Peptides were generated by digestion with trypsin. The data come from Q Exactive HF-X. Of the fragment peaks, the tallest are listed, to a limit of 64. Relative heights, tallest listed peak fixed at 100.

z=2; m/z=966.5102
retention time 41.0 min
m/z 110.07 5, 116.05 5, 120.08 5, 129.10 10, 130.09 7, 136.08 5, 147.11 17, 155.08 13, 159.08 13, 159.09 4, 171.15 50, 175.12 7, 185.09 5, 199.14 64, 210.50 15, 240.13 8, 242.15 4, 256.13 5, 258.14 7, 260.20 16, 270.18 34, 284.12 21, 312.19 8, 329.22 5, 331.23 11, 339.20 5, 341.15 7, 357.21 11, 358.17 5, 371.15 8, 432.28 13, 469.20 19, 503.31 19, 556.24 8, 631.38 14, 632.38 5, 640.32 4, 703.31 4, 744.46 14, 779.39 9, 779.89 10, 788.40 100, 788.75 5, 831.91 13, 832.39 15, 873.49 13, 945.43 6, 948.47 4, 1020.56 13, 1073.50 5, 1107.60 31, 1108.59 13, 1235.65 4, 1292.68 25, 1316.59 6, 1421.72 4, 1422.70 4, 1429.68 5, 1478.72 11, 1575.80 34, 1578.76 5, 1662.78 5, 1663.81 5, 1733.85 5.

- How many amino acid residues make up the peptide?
  Number of residues: 19.

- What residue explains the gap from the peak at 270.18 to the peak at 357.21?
  The step is 87.03; serine (S) has residue mass 87.03 and matches it.

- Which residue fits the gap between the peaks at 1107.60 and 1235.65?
  Measured gap 128.05 versus residue mass 128.06: a match to glutamine (Q).

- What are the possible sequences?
  VVASPGEGQSFELQATAIK
Confidence: 99%
Also possible: none in contention

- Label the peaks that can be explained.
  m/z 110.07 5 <unknown>, 116.05 5 <unknown>, 120.08 5 <imm F>, 129.10 10 <y1-H2O+>, 130.09 7 <y1-NH3+>, 136.08 5 <unknown>, 147.11 17 <y1+>, 155.08 13 <int. PG>, 159.08 13 <int. AS>, 159.09 4 <unknown>, 171.15 50 <a2+>, 175.12 7 <unknown>, 185.09 5 <int. SP>, 199.14 64 <b2+>, 210.50 15 <unknown>, 240.13 8 <int. VAS-H2O>, 242.15 4 <int. LQ>, 256.13 5 <int. ASP>, 258.14 7 <int. VAS>, 260.20 16 <y2+>, 270.18 34 <b3+>, 284.12 21 <int. PGE>, 312.19 8 <unknown>, 329.22 5 <a4+>, 331.23 11 <y3+>, 339.20 5 <b4-H2O+>, 341.15 7 <int. PGEG>, 357.21 11 <b4+>, 358.17 5 <unknown>, 371.15 8 <int. SPGE>, 432.28 13 <y4+>, 469.20 19 <int. PGEGQ>, 503.31 19 <y5+>, 556.24 8 <int. PGEGQS>, 631.38 14 <y6+>, 632.38 5 <unknown>, 640.32 4 <b7+>, 703.31 4 <unknown>, 744.46 14 <y7+>, 779.39 9 <y15-H2O++>, 779.89 10 <y15-NH3++>, 788.40 100 <y15++>, 788.75 5 <unknown>, 831.91 13 <y16++>, 832.39 15 <unknown>, 873.49 13 <y8+>, 945.43 6 <unknown>, 948.47 4 <unknown>, 1020.56 13 <y9+>, 1073.50 5 <unknown>, 1107.60 31 <y10+>, 1108.59 13 <unknown>, 1235.65 4 <y11+>, 1292.68 25 <y12+>, 1316.59 6 <unknown>, 1421.72 4 <y13+>, 1422.70 4 <unknown>, 1429.68 5 <b14+>, 1478.72 11 <y14+>, 1575.80 34 <y15+>, 1578.76 5 <unknown>, 1662.78 5 <unknown>, 1663.81 5 <unknown>, 1733.85 5 <y17+>.

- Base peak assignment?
  The signal at m/z 788.40 is annotated y15++: the last 15 residues (PGEGQSFELQATAIK), charge 2+.

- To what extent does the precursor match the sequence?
  Taking 966.5073 as the calculated m/z, the error equals +3.0 ppm.

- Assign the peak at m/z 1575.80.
  m/z 1575.80 represents y15+, namely the last 15 residues (PGEGQSFELQATAIK), charge 1+.